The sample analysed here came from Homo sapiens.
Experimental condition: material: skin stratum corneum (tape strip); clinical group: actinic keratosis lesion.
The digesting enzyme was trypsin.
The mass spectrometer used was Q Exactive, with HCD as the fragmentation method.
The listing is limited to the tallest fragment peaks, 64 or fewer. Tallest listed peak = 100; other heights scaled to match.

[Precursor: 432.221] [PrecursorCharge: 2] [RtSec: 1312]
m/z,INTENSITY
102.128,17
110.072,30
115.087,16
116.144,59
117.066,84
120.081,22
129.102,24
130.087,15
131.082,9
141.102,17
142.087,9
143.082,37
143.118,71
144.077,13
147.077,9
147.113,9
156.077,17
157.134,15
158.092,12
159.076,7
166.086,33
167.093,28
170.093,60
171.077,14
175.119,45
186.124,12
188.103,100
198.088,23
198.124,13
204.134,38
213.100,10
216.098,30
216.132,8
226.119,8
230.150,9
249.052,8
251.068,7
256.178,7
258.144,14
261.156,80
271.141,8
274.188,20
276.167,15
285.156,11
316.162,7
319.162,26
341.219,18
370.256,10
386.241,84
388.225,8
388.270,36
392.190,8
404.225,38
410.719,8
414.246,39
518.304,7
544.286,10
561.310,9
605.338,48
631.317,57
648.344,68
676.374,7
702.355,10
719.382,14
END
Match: (cam)-SASRETR (good)
Modifications: carbamidomethylation on the N-terminus; Formula: C32H58N14O14; Bond coverage: 5 of 6; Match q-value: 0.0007; Protein match: Filaggrin (FLG, P20930); Location: 3808-3814; Neutral mass: 862.427 Da
Marked peaks: {"117.07": "a1+", "158.09": "y1-NH3+", "175.12": "y1+", "188.10": "a2+", "198.09": "b2-H2O+", "216.10": "b2+", "276.17": "y2+", "316.16": "y5-NH3++", "544.29": "y4-NH3+", "561.31": "y4+", "631.32": "y5-NH3+", "648.34": "y5+", "702.36": "y6-NH3+", "719.38": "y6+"}